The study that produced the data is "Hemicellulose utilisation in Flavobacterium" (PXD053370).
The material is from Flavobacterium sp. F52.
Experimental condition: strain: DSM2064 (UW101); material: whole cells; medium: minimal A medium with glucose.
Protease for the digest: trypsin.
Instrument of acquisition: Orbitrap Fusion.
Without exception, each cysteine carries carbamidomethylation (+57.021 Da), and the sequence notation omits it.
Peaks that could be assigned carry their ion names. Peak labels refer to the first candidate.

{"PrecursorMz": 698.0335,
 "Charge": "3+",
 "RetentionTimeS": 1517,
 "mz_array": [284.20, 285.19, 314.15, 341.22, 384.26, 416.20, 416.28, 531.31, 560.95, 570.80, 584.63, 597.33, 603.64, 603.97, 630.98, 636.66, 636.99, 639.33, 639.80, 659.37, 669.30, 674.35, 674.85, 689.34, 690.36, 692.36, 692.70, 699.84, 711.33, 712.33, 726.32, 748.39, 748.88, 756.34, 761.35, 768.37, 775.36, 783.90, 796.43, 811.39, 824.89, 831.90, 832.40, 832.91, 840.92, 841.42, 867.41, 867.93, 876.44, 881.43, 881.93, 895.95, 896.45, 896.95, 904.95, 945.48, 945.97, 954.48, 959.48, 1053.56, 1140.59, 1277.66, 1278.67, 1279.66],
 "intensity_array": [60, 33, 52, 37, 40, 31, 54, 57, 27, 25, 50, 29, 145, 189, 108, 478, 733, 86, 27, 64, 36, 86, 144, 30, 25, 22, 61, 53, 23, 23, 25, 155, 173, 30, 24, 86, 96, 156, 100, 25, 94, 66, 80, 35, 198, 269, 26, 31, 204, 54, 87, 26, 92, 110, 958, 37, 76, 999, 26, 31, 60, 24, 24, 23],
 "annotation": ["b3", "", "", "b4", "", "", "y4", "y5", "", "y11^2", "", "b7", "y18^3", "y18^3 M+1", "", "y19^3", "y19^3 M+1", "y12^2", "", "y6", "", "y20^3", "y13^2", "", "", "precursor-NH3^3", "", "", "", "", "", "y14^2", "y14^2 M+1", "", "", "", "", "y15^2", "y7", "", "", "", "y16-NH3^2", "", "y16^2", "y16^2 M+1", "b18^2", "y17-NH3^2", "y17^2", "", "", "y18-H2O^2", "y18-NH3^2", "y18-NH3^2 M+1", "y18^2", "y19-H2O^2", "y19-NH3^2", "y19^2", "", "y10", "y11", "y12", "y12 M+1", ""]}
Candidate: AIVGANAFAHSSGIHQDGVIK
Chance of being right: 0.99
Alternative assignments: -
Modifications: none; Calculated mass: 2091.0861 Da; Share of listed intensity explained: 82%; Backbone bonds with an ion: 16 of 20; Observed mass: 2091.079 Da; Order taken from the database: S12-I14, V19-K21